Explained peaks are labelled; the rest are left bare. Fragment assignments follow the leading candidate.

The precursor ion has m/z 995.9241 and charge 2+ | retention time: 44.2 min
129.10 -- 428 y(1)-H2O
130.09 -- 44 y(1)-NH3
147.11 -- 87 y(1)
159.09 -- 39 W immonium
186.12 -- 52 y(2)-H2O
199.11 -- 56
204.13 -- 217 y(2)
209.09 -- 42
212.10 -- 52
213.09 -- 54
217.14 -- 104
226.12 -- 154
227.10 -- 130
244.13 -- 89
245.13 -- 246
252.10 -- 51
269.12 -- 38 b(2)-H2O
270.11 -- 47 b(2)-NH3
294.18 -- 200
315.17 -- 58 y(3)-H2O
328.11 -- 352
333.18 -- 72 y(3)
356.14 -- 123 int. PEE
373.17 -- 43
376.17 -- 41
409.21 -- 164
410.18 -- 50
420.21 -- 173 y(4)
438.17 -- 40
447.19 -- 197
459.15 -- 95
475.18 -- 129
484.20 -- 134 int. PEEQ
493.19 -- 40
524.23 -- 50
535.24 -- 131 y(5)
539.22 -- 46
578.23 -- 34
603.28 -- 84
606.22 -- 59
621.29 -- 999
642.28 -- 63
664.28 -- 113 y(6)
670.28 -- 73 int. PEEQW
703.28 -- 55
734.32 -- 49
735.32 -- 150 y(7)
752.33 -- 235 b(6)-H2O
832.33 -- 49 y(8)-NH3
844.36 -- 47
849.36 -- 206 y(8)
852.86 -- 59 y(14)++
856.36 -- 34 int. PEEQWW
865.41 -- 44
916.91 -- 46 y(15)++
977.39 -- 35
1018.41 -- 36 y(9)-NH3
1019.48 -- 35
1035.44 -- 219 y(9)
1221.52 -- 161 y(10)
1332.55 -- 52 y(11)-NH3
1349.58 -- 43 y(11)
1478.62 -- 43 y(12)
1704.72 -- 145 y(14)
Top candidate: (carb)-DKPEEQWWNAEDSEGK (prob. 99%)
Elemental formula: C85H119N23O33; Theoretical neutral mass: 1989.8341 Da; Error: -0.2 ppm; From protein: Adapter molecule crk (CRK, P46108); Stretches of unproven order: P3-E4

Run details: This one is from Homo sapiens. Sample details: clinical group: histologically normal; time: adult; material: monocytes; extract: basic reversed-phase peptide fractionation; method: basic reversed-phase fractionation, LTQ Orbitrap Elite; fraction: 12. Cleavage enzyme: trypsin. Dissociation method: HCD.